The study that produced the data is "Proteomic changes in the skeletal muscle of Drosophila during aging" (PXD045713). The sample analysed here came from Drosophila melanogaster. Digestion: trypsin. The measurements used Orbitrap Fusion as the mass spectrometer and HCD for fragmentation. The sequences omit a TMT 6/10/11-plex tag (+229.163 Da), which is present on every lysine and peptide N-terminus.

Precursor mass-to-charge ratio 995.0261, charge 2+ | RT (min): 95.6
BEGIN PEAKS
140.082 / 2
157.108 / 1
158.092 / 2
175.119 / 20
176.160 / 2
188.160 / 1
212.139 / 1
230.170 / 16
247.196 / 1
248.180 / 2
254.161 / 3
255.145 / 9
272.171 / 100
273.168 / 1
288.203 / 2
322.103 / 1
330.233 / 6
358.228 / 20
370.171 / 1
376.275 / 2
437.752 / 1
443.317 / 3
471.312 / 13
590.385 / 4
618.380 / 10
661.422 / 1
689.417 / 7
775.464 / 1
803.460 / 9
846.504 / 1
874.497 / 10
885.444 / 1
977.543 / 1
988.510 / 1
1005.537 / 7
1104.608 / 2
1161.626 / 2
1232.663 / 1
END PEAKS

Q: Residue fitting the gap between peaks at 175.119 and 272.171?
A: Measured gap 97.052 versus residue mass 97.053: a match to proline (P).

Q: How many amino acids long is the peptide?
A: The peptide has 17 residues.

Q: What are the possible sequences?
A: QLFANAMVGAGLAEDPR (confidence 99%)

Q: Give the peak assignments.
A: y1 at 175.119 | y2 at 272.171 | y9 at 885.444 | b1 at 358.228 | b2 at 471.312 | b3 at 618.380 | b4 at 689.417 | b5 at 803.460 | b6 at 874.497 | b7 at 1005.537 | b8 at 1104.608 | b9 at 1161.626 | b10 at 1232.663 | y1-H2O at 157.108 | y1-NH3 at 158.092 | y2-H2O at 254.161 | y2-NH3 at 255.145 | y3-NH3 at 370.171 | b7-NH3 at 988.510 | a1 at 330.233 | a2 at 443.317 | a3 at 590.385 | a4 at 661.422 | a5 at 775.464 | a6 at 846.504 | a7 at 977.543 | cleaved tag at 230.170

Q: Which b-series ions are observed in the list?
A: b1, b2, b3, b4, b5, b6, b7, b8, b9 and b10.

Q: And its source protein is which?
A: Heat shock protein 75 kDa, mitochondrial (Trap1, A1Z6L9), residues 658 to 674.